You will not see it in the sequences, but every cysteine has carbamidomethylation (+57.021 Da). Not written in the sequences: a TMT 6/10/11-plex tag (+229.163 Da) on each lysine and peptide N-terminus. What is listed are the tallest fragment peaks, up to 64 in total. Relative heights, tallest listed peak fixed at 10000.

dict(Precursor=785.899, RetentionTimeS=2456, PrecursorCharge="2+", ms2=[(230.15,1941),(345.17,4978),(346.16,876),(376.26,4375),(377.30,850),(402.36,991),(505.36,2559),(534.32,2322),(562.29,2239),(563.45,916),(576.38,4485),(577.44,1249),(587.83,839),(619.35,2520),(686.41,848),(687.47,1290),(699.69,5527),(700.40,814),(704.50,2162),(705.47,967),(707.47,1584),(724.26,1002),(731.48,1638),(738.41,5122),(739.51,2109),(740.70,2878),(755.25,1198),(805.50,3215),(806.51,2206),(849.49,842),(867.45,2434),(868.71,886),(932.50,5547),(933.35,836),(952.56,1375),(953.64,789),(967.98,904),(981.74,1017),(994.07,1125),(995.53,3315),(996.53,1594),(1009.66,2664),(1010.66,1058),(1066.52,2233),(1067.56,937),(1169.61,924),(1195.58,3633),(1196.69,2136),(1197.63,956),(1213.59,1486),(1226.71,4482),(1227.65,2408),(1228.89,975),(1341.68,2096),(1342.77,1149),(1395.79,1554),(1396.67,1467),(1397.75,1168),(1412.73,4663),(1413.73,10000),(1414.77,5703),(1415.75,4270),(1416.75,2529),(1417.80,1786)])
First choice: DGCGFTQAEK, 0.99
Modifications: only the fixed ones
Formula: C61[13C]8H109N15[15N]2O22S
Calculated mass: 1569.7863 Da
Matched intensity: 46%
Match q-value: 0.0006
From protein: DUF1275 domain-containing protein (PECAL_2P15190, A0A8J2S9S5)
Precursor neutral mass: 1569.783 Da
Annotated peaks:
345.17 → b1
376.26 → y1
377.30 → y1 M+1
402.36 → b2
505.36 → y2
534.32 → a3
562.29 → b3
563.45 → b3 M+1
576.38 → y3
577.44 → y3 M+1
619.35 → b4
686.41 → y4-H2O
687.47 → y4-NH3
704.50 → y4
705.47 → y4 M+1
805.50 → y5
849.49 → b6-H2O
867.45 → b6
952.56 → y6
953.64 → y6 M+1
995.53 → b7
996.53 → b7 M+1
1009.66 → y7
1010.66 → y7 M+1
1066.52 → b8
1067.56 → b8 M+1
1169.61 → y8
1195.58 → b9
1196.69 → b9 M+1
1226.71 → y9
1227.65 → y9 M+1

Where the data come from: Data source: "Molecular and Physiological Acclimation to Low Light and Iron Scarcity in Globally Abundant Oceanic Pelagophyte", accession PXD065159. Species sampled: Pelagomonas calceolata. Sample conditions: strain: CCMP1756; material: cells; medium: Aquil synthetic seawater; mixed conditions: iron replete, deplete and resupply at high and low light, day and night, plus pooled reference; fraction: 4. Peptides were generated by digestion with trypsin. Acquisition: CID on LTQ Orbitrap Velos. Fragments were measured at unit resolution, so match them within 0.5 m/z.